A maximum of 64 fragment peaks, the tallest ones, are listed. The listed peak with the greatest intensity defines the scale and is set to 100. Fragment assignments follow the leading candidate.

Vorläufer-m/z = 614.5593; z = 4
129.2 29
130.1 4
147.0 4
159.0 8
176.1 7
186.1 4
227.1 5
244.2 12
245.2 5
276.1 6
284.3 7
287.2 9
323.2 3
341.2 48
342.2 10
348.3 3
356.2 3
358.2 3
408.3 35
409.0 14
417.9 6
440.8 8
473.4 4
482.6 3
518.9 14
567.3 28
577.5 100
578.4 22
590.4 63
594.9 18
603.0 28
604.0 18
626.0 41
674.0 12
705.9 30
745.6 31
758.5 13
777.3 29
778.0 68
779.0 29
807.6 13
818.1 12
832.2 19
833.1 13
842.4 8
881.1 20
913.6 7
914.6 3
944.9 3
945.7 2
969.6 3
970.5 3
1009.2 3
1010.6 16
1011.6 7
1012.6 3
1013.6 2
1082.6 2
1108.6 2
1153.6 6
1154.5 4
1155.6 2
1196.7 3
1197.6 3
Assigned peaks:
- 147.0: y1 +K
- 244.2: y2 +P
- 341.2: y3 +P
- 567.3: y5 +PE
- 284.3: y5²⁺
- 348.3: y6²⁺ +K
- 842.4: y7 +F
- 913.6: y8 +A
- 1010.6: y9 +P
- 603.0: y11²⁺ +PP
- 807.6: b15²⁺
- 881.1: b16²⁺ +F
- 705.9: b19³⁺ +KPE
- 129.2: y1-H2O
- 227.1: y2-NH3
- 323.2: y3-H2O
- 1153.6: b11-H3PO4
- 577.5: b11-H3PO4²⁺
- 626.0: b12-H3PO4²⁺
- 758.5: b15-H3PO4²⁺
- 832.2: b16-H3PO4²⁺
- 1009.2: b19-H3PO4²⁺
- 358.2: a4
- 590.4: parent-H3PO4⁴⁺
- 914.6: y8 isotope
- 1011.6: y9 isotope
- 1154.5: b11-H3PO4 isotope
Peptide call: AASRDQLRDAS(ph)PPPAFKPEPPK
Match probability: 65%
Next best: AAS(ph)RDQLRDASPPPAFKPEPPK - 20%
The site of the modification is ambiguous.
From protein: Tight junction protein 2 (Tjp2, Q9Z0U1); Location: 958-979; Taxon: Mus musculus; Precursor neutral mass: 2454.208 Da

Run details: Species sampled: Mus musculus. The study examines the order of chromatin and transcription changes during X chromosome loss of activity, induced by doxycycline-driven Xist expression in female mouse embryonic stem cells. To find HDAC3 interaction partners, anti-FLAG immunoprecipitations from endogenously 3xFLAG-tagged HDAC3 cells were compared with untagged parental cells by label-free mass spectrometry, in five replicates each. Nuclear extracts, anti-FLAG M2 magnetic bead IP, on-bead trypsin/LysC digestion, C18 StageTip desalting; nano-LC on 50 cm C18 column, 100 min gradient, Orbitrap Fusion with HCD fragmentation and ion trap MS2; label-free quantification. Experimental condition: strain: TX1072 female embryonic stem cell line or derived clone; material: embryonic stem cell nuclear extract; extract: anti-FLAG immunoprecipitation, on-bead digest. For digestion, trypsin was used. Spectra from Orbitrap Fusion, fragmentation method HCD. The fragment scans are low resolution (about ±0.5 m/z).